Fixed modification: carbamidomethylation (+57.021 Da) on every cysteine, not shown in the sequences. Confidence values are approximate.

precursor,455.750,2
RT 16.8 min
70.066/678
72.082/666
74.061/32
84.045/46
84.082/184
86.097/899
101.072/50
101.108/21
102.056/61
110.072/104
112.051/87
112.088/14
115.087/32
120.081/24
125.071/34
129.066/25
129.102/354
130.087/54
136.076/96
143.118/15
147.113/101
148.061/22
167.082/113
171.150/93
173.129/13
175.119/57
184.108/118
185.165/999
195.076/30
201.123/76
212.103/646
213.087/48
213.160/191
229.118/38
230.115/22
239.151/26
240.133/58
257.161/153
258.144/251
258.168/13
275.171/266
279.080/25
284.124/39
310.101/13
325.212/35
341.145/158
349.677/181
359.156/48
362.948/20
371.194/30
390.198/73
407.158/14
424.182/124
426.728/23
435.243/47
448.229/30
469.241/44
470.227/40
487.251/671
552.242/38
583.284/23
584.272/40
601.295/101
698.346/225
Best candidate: LVPNPDQK (85%) or LVPNPN[+0.9840]QK (5%)
Mods: none
Theoretical neutral mass: 909.4920 Da
Precursor neutral mass: 909.485 Da
Explained peaks for the first candidate: 70.066 -> P immonium, 72.082 -> V immonium, 84.045 -> Q-NH3 immonium, 84.082 -> K-NH3 immonium, 86.097 -> L/I immonium, 101.072 -> Q immonium, 101.108 -> K immonium, 129.102 -> y1-H2O, 130.087 -> y1-NH3, 147.113 -> y1, 184.108 -> internal-PN-CO, 185.165 -> a2, 212.103 -> internal-PN, 213.087 -> internal-PD, 213.160 -> b2, 257.161 -> y2-H2O, 258.144 -> y2-NH3, 275.171 -> y2, 341.145 -> internal-PDQ, 349.677 -> y6++, 390.198 -> y3, 424.182 -> internal-PNPD, 469.241 -> y4-H2O, 470.227 -> y4-NH3, 487.251 -> y4, 552.242 -> internal-PNPDQ, 583.284 -> y5-H2O, 584.272 -> y5-NH3, 601.295 -> y5, 698.346 -> y6

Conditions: The sample was sourced from Homo sapiens. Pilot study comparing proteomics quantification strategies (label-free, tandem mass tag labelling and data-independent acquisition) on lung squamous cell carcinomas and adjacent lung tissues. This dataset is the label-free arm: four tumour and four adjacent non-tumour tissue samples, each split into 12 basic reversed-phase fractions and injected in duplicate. Conditions of this sample: material: lung tissue; clinical group: lung squamous cell carcinoma tumor; method: label-free LC-MS/MS, Q Exactive, basic reversed-phase fractionation; fraction: bRPLC fraction 04. Enzyme used for proteolysis: trypsin. Precursor fragmentation: HCD.